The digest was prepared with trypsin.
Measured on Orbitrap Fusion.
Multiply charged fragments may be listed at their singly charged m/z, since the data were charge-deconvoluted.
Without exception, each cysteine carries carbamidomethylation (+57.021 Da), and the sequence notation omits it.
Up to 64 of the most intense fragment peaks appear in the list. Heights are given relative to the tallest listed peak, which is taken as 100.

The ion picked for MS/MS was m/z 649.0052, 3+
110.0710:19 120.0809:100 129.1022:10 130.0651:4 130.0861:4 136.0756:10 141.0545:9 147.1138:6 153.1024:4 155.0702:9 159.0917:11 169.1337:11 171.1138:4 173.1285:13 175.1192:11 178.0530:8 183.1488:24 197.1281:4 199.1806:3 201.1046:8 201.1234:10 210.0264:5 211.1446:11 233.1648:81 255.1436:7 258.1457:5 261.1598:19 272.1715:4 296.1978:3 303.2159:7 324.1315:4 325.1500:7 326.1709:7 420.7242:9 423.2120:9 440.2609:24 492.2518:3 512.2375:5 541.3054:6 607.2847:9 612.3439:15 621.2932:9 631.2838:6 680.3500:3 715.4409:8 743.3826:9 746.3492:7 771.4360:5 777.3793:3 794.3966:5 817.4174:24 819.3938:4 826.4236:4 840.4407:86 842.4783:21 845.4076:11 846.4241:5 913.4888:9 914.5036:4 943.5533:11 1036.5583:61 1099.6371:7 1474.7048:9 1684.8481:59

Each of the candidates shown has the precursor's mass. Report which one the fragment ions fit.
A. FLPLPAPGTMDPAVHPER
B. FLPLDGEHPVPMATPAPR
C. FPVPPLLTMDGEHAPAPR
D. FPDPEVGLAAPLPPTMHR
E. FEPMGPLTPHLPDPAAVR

B
b and y ions that find a matching peak: 5 for A, 14 for B, 3 for C, 1 for D and 1 for E.

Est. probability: 0.99
Assignments: y1 (175.1192) | y2 (272.1715) | y4 (440.2609) | y5 (541.3054) | y6 (612.3439) | y7 (743.3826) | y8 (840.4407) | y8^2 (420.7242) | y10 (1036.5583) | y13^2 (680.3500) | y14 (1474.7048) | y15^2 (794.3966) | y16 (1684.8481) | b2 (261.1598) | y2-NH3 (255.1436) | a2 (233.1648) | int PV-CO (169.1337) | int LP-CO (183.1488) | int PV (197.1281) | int LP (211.1446) | int GEH (324.1315) | int PLD (326.1709) | int PLDGE (512.2375) | H immonium (110.0710) | F immonium (120.0809)